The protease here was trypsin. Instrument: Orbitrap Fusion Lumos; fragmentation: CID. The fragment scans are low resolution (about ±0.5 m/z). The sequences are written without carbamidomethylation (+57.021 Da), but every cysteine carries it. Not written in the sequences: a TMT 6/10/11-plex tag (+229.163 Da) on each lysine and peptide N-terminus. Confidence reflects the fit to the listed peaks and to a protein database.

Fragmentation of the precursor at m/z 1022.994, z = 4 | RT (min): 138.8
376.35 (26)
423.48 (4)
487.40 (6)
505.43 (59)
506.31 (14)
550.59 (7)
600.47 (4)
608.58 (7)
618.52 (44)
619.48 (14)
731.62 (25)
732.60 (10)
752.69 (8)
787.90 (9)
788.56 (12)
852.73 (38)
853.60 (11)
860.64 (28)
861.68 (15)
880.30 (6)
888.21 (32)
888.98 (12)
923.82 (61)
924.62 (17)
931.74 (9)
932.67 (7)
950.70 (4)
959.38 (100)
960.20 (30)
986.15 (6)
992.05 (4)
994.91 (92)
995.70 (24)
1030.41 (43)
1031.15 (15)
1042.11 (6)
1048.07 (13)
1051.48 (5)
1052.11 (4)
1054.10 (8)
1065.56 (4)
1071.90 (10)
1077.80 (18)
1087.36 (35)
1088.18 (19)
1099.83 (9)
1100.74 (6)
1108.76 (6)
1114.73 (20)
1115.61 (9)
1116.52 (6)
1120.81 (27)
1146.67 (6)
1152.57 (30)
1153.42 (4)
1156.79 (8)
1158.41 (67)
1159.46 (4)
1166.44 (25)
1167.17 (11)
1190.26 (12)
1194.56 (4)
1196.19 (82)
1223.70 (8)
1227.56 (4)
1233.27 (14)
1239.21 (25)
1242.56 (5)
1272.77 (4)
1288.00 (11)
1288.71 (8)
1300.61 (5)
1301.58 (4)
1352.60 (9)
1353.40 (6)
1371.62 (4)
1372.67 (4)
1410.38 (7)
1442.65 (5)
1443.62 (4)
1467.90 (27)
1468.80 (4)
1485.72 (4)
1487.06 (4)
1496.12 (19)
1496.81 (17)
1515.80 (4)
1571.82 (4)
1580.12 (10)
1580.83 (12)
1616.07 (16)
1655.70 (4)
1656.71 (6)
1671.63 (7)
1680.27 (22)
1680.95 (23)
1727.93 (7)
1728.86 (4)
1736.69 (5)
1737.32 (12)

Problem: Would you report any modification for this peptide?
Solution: Nope.

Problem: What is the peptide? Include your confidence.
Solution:
  RPQFSPTGDCQAEAAAAANGTGGEEDDGPAAELLEK (0.99)

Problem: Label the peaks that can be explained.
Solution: 376.35: y1; 423.48: b5++; 487.40: y2-H2O; 505.43: y2; 506.31: y2 isotope; 550.59: y8++; 600.47: y3-H2O; 608.58: b9++; 618.52: y3; 619.48: y3 isotope; 731.62: y4; 732.60: y4 isotope; 752.69: b11++; 787.90: b12++; 852.73: b13++; 860.64: y5; 861.68: y5 isotope; 888.21: b14++; 923.82: b15++; 931.74: y6; 959.38: b16++ or y17++; 994.91: b17++; 1030.41: b18++; 1087.36: y20++ or b19++; 1099.83: y8; 1100.74: b8; 1156.79: y9; 1158.41: y22++; 1166.44: b21++; 1194.56: b22++; 1288.00: b24++; 1352.60: b25++; 1496.12: b28++; 1515.80: y12; 1580.12: b30++

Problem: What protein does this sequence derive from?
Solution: HEAT repeat-containing protein 3 (HEATR3, Q7Z4Q2), residues 11 to 46.